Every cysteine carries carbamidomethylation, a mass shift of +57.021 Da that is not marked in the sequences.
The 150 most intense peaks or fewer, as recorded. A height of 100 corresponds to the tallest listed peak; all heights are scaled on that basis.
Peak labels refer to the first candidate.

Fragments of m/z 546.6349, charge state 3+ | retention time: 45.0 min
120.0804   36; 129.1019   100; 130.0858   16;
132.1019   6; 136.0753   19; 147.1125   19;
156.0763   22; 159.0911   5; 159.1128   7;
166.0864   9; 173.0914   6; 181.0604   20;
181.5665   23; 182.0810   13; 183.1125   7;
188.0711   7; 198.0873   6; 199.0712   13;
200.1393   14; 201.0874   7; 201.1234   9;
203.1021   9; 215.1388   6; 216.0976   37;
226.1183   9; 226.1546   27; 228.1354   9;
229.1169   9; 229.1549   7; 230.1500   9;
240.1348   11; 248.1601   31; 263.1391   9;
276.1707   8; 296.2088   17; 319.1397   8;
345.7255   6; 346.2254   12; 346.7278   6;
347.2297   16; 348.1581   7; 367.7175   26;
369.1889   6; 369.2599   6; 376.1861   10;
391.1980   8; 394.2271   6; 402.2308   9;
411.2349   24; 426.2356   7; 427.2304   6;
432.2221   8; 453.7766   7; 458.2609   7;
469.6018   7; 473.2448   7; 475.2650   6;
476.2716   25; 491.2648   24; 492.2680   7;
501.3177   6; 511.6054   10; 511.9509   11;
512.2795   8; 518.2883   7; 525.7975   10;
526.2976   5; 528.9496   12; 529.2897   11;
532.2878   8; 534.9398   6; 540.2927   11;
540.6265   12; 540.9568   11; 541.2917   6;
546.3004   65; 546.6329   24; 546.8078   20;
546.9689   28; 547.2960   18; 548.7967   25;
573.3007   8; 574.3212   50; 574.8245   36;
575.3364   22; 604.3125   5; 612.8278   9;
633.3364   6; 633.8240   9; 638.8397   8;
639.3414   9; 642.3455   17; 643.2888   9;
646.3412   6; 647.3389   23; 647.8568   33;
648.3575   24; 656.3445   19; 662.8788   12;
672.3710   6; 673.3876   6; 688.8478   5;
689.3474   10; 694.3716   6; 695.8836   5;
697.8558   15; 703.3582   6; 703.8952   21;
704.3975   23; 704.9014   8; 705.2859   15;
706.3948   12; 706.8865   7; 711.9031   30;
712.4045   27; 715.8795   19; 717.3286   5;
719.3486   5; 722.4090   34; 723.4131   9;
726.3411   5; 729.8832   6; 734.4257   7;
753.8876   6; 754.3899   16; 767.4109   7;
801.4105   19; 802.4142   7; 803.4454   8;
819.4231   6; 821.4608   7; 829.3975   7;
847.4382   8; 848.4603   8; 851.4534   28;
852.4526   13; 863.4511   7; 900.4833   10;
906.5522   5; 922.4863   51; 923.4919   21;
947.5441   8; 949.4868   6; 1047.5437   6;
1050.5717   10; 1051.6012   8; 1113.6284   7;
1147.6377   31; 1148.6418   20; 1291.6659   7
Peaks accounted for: 147.1125 -> y1; 248.1601 -> y2; 347.2297 -> y3; 476.2716 -> y4; 575.3364 -> y5; 722.4090 -> y6; 851.4534 -> y7; 426.2356 -> y7++; 922.4863 -> y8; 1050.5717 -> y9; 525.7975 -> y9++; 1147.6377 -> y10; 574.3212 -> y10++; 647.8568 -> y11++; 711.9031 -> y12++; 216.0976 -> b2; 491.2648 -> b4; 394.2271 -> b7++; 532.2878 -> b9++; 1291.6659 -> b11; 646.3412 -> b11++; 129.1019 -> y1-H2O; 130.0858 -> y1-NH3; 230.1500 -> y2-H2O; 458.2609 -> y4-H2O; 704.3975 -> y6-H2O; 639.3414 -> y11-NH3++; 767.4109 -> y13-NH3++; 198.0873 -> b2-H2O; 199.0712 -> b2-NH3; 473.2448 -> b4-H2O; 573.3007 -> b10-NH3++; 540.6265 -> precursor-H2O+++; 546.6329 -> precursor+++; 173.0914 -> internal AE-CO; 183.1125 -> internal VT-H2O; 200.1393 -> internal KA; 201.0874 -> internal AE; 201.1234 -> internal VT; 226.1546 -> internal PK; 229.1169 -> internal VE; 276.1707 -> internal KF; 348.1581 -> internal AEF; 376.1861 -> internal EFV; 501.3177 -> internal KFPK; 672.3710 -> internal PKAEFV; 120.0804 -> imm(F); 492.2680 -> b4 iso1; 526.2976 -> y9++ iso1; 540.9568 -> precursor-H2O+++ iso1; 541.2917 -> precursor-H2O+++ iso2; 546.9689 -> precursor+++ iso1; 574.8245 -> y10++ iso1; 648.3575 -> y11++ iso1; 712.4045 -> y12++ iso1; 723.4131 -> y6 iso1; 852.4526 -> y7 iso1; 923.4919 -> y8 iso1; 1148.6418 -> y10 iso1
Leading candidate: SQKFPKAEFVEVTK 99%
PTMs: none
Formula: C76H120N18O22
Precursor error: +0.3 ppm
Share of listed intensity explained: 52%
Bonds covered: 12 of 13
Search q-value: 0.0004
Peptide ends: one end was not made by the enzyme
Residues whose order the peaks leave open: S1-Q2

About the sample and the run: Organism of origin: Homo sapiens. Sarkosyl-insoluble, pronase-treated TDP-43 filaments dissolved in HFIP, reduced, alkylated, chymotrypsin-digested, STAGE-tip fractionated; nanoLC C18 (HSS T3) on Orbitrap Eclipse, DDA HCD MS2. Proteolytic enzyme: chymotrypsin. Instrument: Orbitrap Eclipse; fragmentation: HCD.